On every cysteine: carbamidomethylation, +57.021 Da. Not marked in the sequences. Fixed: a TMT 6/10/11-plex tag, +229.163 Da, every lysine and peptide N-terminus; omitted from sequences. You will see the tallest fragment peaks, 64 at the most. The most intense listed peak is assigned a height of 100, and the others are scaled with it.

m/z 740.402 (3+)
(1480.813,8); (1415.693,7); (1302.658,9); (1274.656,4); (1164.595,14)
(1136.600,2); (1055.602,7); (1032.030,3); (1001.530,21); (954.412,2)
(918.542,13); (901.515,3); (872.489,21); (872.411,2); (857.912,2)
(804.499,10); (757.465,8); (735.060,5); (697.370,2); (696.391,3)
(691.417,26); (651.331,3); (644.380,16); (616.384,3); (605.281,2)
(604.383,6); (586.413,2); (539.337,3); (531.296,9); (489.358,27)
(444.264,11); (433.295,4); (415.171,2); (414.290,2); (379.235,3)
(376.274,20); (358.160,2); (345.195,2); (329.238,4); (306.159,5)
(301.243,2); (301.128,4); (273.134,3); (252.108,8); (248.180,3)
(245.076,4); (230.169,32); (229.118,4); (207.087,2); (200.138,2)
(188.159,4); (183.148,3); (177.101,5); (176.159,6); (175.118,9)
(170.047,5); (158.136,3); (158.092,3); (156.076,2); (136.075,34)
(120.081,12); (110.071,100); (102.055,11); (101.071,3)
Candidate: VN[Deamidated]SIIDEYHNISDLK - very strong
Elemental formula: C93[13C]8H161N21[15N]2O32
Calculated monoisotopic mass: 2218.1887 Da
Intensity explained: 78%
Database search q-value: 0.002
Precursor neutral mass: 2218.184 Da
Order not fixed by the main ion series: none
Interpreted peaks: y1 (376.27), y2 (489.36), y3 (604.38), y4 (691.42), y5 (804.50), y6 (918.54), y7 (1055.60), b1 (329.24), b2 (444.26), b3 (531.30), b4 (644.38), b5 (757.47), b6 (872.49), b7 (1001.53), b8 (1164.60), b9 2+ (651.33), b10 (1415.69), y6-NH3 (901.52), a1 (301.24), a4 (616.38), a8 (1136.60), int ID (229.12), int DE (245.08), int HN (252.11), int YH-CO (273.13), int YH (301.13), int IDE (358.16), int YHN (415.17), E immonium (102.06), H immonium (110.07), Y immonium (136.08), cleaved tag (230.17)

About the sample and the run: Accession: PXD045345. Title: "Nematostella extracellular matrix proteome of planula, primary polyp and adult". Origin (species): Nematostella vectensis. Conditions of this sample: material: decellularized mesoglea (extracellular matrix). Cleavage enzyme: trypsin. Instrument = Q Exactive.